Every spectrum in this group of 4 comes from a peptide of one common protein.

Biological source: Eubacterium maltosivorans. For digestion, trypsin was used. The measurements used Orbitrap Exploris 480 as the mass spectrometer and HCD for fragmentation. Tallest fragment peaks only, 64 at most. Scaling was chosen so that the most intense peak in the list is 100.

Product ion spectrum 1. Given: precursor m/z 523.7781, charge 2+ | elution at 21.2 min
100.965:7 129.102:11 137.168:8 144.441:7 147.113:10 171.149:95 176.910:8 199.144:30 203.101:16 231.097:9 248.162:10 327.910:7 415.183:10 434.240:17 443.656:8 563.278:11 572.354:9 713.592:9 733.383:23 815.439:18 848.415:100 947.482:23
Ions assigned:
ion	m/z
y1	147.113
y2	248.162
y3	434.240
y4	563.278
y6	733.383
y7	848.415
y8	947.482
b2	199.144
y1-18	129.102
a2	171.149
DGIE internal	415.183
Proposed sequence: VVDGIEWTK (high, 99%)

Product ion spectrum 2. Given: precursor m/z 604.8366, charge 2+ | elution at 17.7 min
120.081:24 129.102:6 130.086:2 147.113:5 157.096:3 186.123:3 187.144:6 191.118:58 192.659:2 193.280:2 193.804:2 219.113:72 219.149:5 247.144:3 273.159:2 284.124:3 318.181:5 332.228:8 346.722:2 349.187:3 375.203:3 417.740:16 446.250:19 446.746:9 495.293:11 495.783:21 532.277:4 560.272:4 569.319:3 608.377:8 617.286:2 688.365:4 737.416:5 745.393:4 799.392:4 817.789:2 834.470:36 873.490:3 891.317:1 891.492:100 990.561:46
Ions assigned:
ion	m/z
y1	147.113
y3	332.228
y4	495.293
y5	608.377
y6	737.416
y7	834.470
y7^2	417.740
y8	891.492
y8^2	446.250
y9	990.561
y9^2	495.783
y10^2	569.319
b2	219.113
b3	318.181
b4	375.203
y1-18	129.102
y1-17	130.086
y8-18	873.490
a2	191.118
VG internal	157.096
GK internal	186.123
FV-28 internal	219.149
FV internal	247.144
GPE internal	284.124
YGK internal	349.187
PELYG internal	560.272
PELYGK internal	688.365
immonium F	120.081
Proposed sequence: AFVGPELYGKK (high, 99%)

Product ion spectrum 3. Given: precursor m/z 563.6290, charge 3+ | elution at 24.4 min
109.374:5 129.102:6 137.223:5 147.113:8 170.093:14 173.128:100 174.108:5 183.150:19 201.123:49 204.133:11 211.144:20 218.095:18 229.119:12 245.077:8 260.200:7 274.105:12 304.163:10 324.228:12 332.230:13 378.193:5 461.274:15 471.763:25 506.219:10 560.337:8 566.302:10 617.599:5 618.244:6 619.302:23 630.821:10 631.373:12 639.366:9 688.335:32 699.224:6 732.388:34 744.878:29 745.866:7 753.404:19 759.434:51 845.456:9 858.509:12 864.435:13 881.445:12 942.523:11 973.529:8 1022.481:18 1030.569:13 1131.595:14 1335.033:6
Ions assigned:
ion	m/z
y1	147.113
y2	204.133
y3	332.230
y4	461.274
y5	560.337
y6	631.373
y8	759.434
y9	858.509
y10	973.529
y12	1131.595
y12^2	566.302
y13^2	630.821
y14^2	688.335
y15^2	744.878
b2	201.123
y1-18	129.102
a2	173.128
LD internal	229.119
DE internal	245.077
TGD internal	274.105
Proposed sequence: SLLDETGDVGAAVEKGK (high, 99%)

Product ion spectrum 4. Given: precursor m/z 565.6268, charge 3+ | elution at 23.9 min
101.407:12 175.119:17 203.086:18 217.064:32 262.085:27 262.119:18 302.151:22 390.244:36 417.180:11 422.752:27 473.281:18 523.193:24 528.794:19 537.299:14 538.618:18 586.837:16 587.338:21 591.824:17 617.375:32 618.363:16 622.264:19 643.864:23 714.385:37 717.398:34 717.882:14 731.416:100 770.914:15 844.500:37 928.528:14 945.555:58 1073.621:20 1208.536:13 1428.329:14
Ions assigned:
ion	m/z
y1	175.119
y3	390.244
y5	617.375
y6	731.416
y7	844.500
y7^2	422.752
y8	945.555
y8^2	473.281
y9	1073.621
y9^2	537.299
y10^2	586.837
y11^2	643.864
y12^2	717.398
b2	262.085
b4	523.193
b5	622.264
y6-17	714.385
y8-17	928.528
y9-17^2	528.794
NF internal	262.119
y10^2 isotope	587.338
Proposed sequence: M(ox)NFNVQTLNNISKR (high, 99%)

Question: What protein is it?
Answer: D-3-phosphoglycerate dehydrogenase (CPZ25_016590, A0A4P9CDB3).

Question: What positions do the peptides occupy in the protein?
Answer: MNFNVQTLNNISKR (1-14), VVDGIEWTK (102-110), SLLDETGDVGAAVEKGK (111-127), AFVGPELYGKK (129-139).

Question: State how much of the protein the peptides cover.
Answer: The sequence coverage is 51 of 389 residues, equal to 13%.